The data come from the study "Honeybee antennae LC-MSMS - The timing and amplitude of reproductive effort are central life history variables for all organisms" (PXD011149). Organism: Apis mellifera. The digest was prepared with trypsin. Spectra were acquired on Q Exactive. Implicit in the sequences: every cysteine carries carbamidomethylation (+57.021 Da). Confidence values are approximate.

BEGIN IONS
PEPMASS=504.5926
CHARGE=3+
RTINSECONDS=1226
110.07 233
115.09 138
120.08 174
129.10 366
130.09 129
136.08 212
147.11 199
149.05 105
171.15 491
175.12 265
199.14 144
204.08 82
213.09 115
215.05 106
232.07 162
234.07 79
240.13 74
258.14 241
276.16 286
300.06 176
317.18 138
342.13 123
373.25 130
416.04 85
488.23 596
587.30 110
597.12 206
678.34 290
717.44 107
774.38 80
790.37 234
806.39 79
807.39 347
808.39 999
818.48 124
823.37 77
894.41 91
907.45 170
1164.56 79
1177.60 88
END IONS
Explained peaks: {"110.07": "imm(H)", "129.10": "y1-H2O+", "130.09": "y1-NH3+", "136.08": "imm(Y)", "147.11": "y1+", "258.14": "y2-H2O+", "276.16": "y2+", "1164.56": "y10+"}
Candidates, best first:
#1 LPHYGNRPSDVEK: fairly high, 90%
Mods: none; Chemical formula: C66H102N20O21; Precursor mass error: +2.1 ppm; Share of listed intensity explained: 22%; Protein match: Alcohol dehydrogenase [NADP(+)] isoform X1 (LOC551927, A0A7M7L2P2); Position in protein: 128-140; Organism: Apis mellifera; Order not fixed by the main ion series: L1-H3, Y4-V11